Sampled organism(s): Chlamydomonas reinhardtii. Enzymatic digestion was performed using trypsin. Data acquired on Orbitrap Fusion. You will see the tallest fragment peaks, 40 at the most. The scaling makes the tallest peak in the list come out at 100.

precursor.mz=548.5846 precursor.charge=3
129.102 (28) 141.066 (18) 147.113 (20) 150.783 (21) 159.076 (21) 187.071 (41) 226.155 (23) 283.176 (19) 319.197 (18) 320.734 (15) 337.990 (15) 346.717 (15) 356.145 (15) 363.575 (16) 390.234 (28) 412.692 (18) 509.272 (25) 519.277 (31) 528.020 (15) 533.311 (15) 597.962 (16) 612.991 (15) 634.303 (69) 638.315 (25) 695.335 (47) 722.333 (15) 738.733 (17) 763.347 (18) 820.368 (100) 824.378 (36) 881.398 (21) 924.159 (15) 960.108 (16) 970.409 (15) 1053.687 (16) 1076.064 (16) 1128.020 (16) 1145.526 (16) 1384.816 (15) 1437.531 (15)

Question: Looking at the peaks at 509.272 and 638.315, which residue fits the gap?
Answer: The separation is 129.043, consistent with glutamate (E) at residue mass 129.043.

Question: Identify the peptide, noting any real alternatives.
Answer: GPKPEEGEGEDEATAK (confidence 0.99)

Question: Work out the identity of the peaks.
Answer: 129.102 is y1-H2O, 147.113 is y1, 159.076 is int. EG-CO, 187.071 is int. EG, 226.155 is int. PK, 283.176 is b3, 319.197 is y3, 356.145 is int. PEE, 390.234 is y4, 412.692 is b8++, 509.272 is b5, 519.277 is y5, 634.303 is y6, 638.315 is b6, 695.335 is b7, 763.347 is y7, 820.368 is y8, 824.378 is b8, 881.398 is b9

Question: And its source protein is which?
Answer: SERRATE/Ars2 C-terminal domain-containing protein (CHLRE_13g575900v5, A0A2K3D001), residues 403 to 418.